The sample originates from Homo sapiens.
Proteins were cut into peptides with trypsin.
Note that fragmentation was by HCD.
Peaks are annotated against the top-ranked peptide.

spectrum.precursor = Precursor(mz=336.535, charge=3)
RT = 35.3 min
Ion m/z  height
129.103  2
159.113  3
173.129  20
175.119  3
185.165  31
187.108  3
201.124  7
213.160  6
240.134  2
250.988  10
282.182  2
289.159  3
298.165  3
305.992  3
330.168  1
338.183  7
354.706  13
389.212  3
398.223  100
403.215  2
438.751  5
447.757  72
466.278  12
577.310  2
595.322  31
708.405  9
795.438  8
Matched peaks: y1 +R at 175.119 | y2 +Y at 338.183 | y3 +K at 466.278 | y4 +E at 595.322 | y4++ at 298.165 | y5 +L at 708.405 | y5++ at 354.706 | y6 +S at 795.438 | y6++ at 398.223 | y7++ +V at 447.757 | b2 +LV at 213.160 | y4-H2O at 577.310 | y4-H2O++ at 289.159 | y7-H2O++ at 438.751 | b3-H2O at 282.182 | a2 at 185.165 | internal VS-CO at 159.113 | internal SL-CO at 173.129 | internal VS at 187.108 | internal SL at 201.124 | internal SLE at 330.168
Top hit: LVSLEKYR (99%)
Chemical formula: C46H78N12O13; Calculated mass: 1006.5811 Da; Measured neutral mass: 1006.583 Da